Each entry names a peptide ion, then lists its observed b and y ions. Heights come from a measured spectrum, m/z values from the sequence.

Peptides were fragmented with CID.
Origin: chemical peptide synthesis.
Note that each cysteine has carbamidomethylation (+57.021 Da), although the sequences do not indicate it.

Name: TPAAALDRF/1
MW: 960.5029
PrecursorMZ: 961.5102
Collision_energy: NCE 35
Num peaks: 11
322.187 94 y2
412.219 9 b5
437.214 5 y3
525.303 9 b6
550.298 5 y4
621.336 9 y5
640.330 18 b7
692.373 28 y6
763.410 100 y7
796.431 93 b8
860.462 19 y8

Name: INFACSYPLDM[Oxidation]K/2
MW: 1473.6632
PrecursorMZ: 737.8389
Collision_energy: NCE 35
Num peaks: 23
228.134 5 b2
294.148 13 y2
375.203 12 b3
409.175 9 y3
435.207 1 y7^2+
446.240 8 b4
515.223 8 y8^2+
522.259 4 y4
606.270 10 b5
619.312 100 y5
624.275 31 y10^2+
681.297 11 y11^2+
693.302 9 b6
782.375 22 y6
856.366 26 b7
869.407 32 y7
953.419 2 b8
1029.438 46 y8
1066.503 6 b9
1100.475 27 y9
1181.530 15 b10
1247.543 19 y10
1328.565 3 b11

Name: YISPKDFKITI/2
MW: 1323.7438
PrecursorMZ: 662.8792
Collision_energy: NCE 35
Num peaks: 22
233.150 11 y2
277.155 14 b2
346.234 3 y3
364.187 6 b3
474.329 2 y4
481.289 4 y8^2+
490.266 3 b8^2+
524.805 35 y9^2+
546.808 18 b9^2+
581.348 3 y10^2+
589.334 11 b5
597.332 100 b10^2+
621.397 11 y5
704.361 10 b6
736.424 2 y6
851.430 3 b7
864.519 2 y7
961.572 18 y8
979.525 12 b8
1048.604 15 y9
1092.609 18 b9
1193.656 1 b10

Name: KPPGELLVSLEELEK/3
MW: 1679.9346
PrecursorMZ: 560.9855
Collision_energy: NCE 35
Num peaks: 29
226.155 1 b2
276.155 9 y2
311.682 3 b6^2+
368.224 15 b7^2+
380.708 10 y6^2+
389.239 5 y3
417.758 72 b8^2+
424.224 54 y7^2+
461.274 24 b9^2+
473.758 60 y8^2+
509.272 35 b5
518.282 62 y4
530.300 7 y9^2+
582.337 15 b11^2+
586.842 1 y10^2+
622.356 13 b6
646.858 4 b12^2+
647.325 90 y5
703.401 18 b13^2+
728.401 4 y13^2+
735.440 55 b7
760.409 33 y6
767.922 54 b14^2+
776.927 2 y14^2+
834.508 31 b8
847.441 100 y7
921.540 6 b9
946.509 24 y8
1059.593 1 y9

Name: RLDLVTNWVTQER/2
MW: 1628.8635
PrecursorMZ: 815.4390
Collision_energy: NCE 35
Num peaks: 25
270.192 7 b2
304.162 2 y2
385.219 70 b3
432.220 3 y3
498.303 13 b4
499.775 7 b8^2+
517.257 2 y8^2+
533.268 8 y4
597.372 13 b5
632.336 7 y5
680.846 3 y11^2+
698.420 7 b6
728.383 2 b12^2+
818.416 3 y6
932.458 8 y7
998.542 17 b8
1033.506 22 y8
1097.610 28 b9
1132.575 17 y9
1198.658 8 b10
1245.659 100 y10
1326.716 7 b11
1360.686 13 y11
1455.759 22 b12
1473.770 13 y12

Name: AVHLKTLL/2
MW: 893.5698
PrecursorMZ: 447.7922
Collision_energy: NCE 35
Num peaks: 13
171.113 1 b2
245.186 2 y2
308.172 11 b3
362.739 100 y6^2+
382.245 13 b7^2+
412.274 3 y7^2+
421.256 5 b4
474.329 6 y4
549.351 3 b5
587.413 15 y5
650.398 1 b6
724.472 8 y6
763.482 4 b7

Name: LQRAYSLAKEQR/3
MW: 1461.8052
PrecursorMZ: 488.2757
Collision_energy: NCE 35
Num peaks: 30
175.119 9 y1
199.629 2 b3^2+
235.148 2 b4^2+
242.150 2 b2
280.661 17 y4^2+
303.178 100 y2
316.679 36 b5^2+
360.195 5 b6^2+
372.722 19 y6^2+
398.251 9 b3
416.238 14 y7^2+
432.220 91 y3
452.256 5 b8^2+
469.288 5 b4
497.769 2 y8^2+
516.303 8 b9^2+
533.288 4 y9^2+
560.315 94 y4
580.825 63 b10^2+
611.339 12 y10^2+
631.352 90 y5
632.352 41 b5
644.854 9 b11^2+
675.368 18 y11^2+
719.383 40 b6
744.436 10 y6
831.468 7 y7
832.468 40 b7
903.505 56 b8
1031.600 2 b9

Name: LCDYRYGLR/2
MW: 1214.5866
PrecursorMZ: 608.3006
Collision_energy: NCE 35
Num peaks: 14
175.119 2 y1
274.122 2 b2
332.698 1 y5^2+
345.224 2 y3
389.149 2 b3
414.230 100 y6^2+
471.743 7 y7^2+
508.288 8 y4
521.245 1 b8^2+
552.212 4 b4
708.313 3 b5
928.398 2 b7
942.479 2 y7
1041.482 10 b8

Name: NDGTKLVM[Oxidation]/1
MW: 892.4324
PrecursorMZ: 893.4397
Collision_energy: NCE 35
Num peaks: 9
378.206 3 y3
388.146 10 b4
506.301 6 y4
516.241 13 b5
607.348 2 y5
629.325 39 b6
664.370 35 y6
728.394 100 b7
779.397 2 y7

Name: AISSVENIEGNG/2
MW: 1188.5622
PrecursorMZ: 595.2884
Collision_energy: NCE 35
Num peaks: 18
185.128 5 b2
190.082 1 y2
247.104 5 y3
272.160 4 b3
359.193 12 b4
376.146 27 y4
458.261 20 b5
489.230 12 y5
587.304 100 b6
603.273 12 y6
701.346 12 b7
732.316 26 y7
814.430 32 b8
831.384 5 y8
918.416 5 y9
943.473 30 b9
1000.495 8 b10
1005.448 4 y10

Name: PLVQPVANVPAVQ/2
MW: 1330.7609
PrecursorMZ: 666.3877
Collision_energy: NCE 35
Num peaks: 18
211.144 1 b2
246.145 5 y2
310.213 4 b3
414.235 84 y4
438.271 15 b4
513.303 14 y5
535.324 2 b5
627.346 12 y6
634.392 14 b6
698.383 10 y7
705.429 16 b7
819.472 15 b8
894.504 18 y9
918.541 100 b9
1015.594 1 b10
1022.563 6 y10
1086.631 10 b11
1185.699 45 b12

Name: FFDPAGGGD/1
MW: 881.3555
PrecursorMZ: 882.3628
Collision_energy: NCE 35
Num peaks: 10
305.109 2 y4
376.146 2 y5
410.171 2 b3
473.199 100 y6
507.224 2 b4
578.261 20 b5
588.226 46 y7
635.282 26 b6
692.304 42 b7
749.325 42 b8